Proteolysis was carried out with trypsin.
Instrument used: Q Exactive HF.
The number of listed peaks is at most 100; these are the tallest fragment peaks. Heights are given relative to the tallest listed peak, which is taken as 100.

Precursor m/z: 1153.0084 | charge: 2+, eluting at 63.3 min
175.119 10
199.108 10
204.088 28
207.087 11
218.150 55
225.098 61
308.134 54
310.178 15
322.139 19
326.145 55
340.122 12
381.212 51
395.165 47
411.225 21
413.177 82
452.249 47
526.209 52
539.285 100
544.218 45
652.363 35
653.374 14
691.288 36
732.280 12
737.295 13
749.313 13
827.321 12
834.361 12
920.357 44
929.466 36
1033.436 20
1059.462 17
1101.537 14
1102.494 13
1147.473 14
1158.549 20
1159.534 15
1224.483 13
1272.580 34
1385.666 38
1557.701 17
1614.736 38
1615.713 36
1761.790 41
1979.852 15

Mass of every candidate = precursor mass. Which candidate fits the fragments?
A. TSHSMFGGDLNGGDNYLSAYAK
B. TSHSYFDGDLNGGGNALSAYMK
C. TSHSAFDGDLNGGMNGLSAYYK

A, namely TSHSMFGGDLNGGDNYLSAYAK. Number of matched b and y ions: 23 for A, 4 for B and 5 for C.

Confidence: near certain
Matched peaks: 207.09 [internal SH-H2O], 218.15 [y2], 225.10 [internal SH], 308.13 [b3-H2O], 322.14 [internal SAY], 326.15 [b3], 381.21 [y3], 395.17 [b4-H2O], 413.18 [b4], 452.25 [y4], 526.21 [b5-H2O], 539.29 [y5], 544.22 [b5], 652.36 [y6], 691.29 [b6], 737.30 [b15-NH3 2+], 827.32 [b16 2+], 920.36 [b9], 929.47 [y8], 1033.44 [b10], 1101.54 [y10], 1102.49 [y21 2+], 1147.47 [b11], 1158.55 [y11], 1272.58 [y12], 1385.67 [y13], 1557.70 [y15], 1614.74 [y16], 1761.79 [y17], 1979.85 [y19]